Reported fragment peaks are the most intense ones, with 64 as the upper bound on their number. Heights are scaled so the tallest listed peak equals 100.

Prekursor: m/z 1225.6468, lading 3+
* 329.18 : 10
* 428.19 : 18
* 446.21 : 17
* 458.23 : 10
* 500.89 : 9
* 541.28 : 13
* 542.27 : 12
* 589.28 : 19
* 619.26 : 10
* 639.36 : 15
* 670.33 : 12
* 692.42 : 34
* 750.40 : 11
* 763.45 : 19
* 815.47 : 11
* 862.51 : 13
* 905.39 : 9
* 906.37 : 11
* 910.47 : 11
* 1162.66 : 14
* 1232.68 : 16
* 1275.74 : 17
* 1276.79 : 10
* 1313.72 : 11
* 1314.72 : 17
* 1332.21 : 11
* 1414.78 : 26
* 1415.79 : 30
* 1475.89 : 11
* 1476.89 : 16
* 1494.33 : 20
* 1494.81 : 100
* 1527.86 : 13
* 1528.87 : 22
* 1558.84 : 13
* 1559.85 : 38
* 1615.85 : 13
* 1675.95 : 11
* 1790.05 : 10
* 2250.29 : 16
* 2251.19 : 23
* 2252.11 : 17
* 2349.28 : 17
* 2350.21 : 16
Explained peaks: y6 (692.42), y7 +A (763.45), y8 +V (862.51), y11 +QTA (1162.66), y12 +L (1275.74), y14 +SI (1475.89), y16 +EA (1675.95), y23 (2349.28), y29^2+ (1494.33), y30^2+ +E (1558.84), b4 (446.21), y15-H2O (1528.87), b4-H2O (428.19), b5-H2O (541.28), b5-NH3 (542.27), b6-H2O (670.33), internal NTL (329.18), internal NTLE (458.23), y14 iso1 (1476.89)
Call: MVNTLEPDITVIVGDLSDSEASILQTAVAPLGHLR 90%
Molecular formula: C160H268N42O54S
Calculated mass: 3673.9237 Da
Mass error: -1.4 ppm
Bonds covered: 11 of 34
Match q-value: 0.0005
From protein: Transmembrane protein with metallophosphoesterase domain (Tmppe, G3H2P2)
Observed mass: 3673.919 Da
Order not shown by the fragments: M1-T4, P7-I12, V13-S19, E20-A21, S22-I23, Q25-A27, P30-R35

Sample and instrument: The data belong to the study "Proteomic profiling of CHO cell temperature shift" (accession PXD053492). Biological source: Cricetulus griseus. Conditions of this sample: strain: CHO-K1 (monoclonal antibody producing); material: cells; medium: SFM-II; treatment: temperature shift to 31 °C. The enzyme used for digestion was trypsin. Acquired on Orbitrap Eclipse with HCD.